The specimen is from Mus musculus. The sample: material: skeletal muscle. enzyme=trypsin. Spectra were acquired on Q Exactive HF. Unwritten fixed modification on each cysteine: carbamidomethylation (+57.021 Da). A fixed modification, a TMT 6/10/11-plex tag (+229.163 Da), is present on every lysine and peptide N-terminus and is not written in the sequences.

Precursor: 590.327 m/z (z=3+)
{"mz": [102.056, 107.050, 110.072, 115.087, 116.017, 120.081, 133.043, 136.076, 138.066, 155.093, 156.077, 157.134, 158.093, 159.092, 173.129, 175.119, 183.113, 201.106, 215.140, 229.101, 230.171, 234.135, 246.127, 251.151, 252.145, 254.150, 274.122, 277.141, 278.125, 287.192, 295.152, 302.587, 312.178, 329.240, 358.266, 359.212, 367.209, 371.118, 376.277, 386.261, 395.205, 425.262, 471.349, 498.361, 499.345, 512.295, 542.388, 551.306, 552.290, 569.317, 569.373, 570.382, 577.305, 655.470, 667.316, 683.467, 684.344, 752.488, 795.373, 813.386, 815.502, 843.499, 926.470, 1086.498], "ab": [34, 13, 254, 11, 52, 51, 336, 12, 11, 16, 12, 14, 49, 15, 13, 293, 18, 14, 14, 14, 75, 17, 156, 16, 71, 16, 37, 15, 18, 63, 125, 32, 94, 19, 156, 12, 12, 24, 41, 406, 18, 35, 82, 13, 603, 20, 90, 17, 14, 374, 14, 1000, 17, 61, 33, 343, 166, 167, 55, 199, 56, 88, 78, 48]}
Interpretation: GVIALCIEDGSIHR (confident, 99%)
Modifications: only the fixed ones
Theoretical neutral mass: 1767.9504 Da
Matched intensity: 88%
From protein: Succinate dehydrogenase [ubiquinone] flavoprotein subunit, mitochondrial (Sdha, Q8K2B3)
Taxon: Mus musculus
Precursor neutral mass: 1767.959 Da
Order not shown by the fragments: none
Annotated peaks: 102.06 is Imm-E; 110.07 is Imm-H; 133.04 is Imm-C(cam); 158.09 is y1-17; 175.12 is y1; 230.17 is cleaved tag; 246.13 is internal LC-28; 251.15 is internal IH; 274.12 is internal LC; 287.19 is b1; 295.15 is y2-17; 312.18 is y2; 358.27 is a2; 386.26 is b2; 395.21 is internal GSIH; 425.26 is y3; 471.35 is a3; 499.35 is b3; 512.30 is y4; 542.39 is a4; 551.31 is y5-18; 552.29 is y5-17; 569.32 is y5; 570.38 is b4; 655.47 is a5; 667.32 is y6-17; 683.47 is b5; 684.34 is y6; 795.37 is y7-18; 813.39 is y7; 815.50 is a6; 843.50 is b6; 926.47 is y8; 1086.50 is y9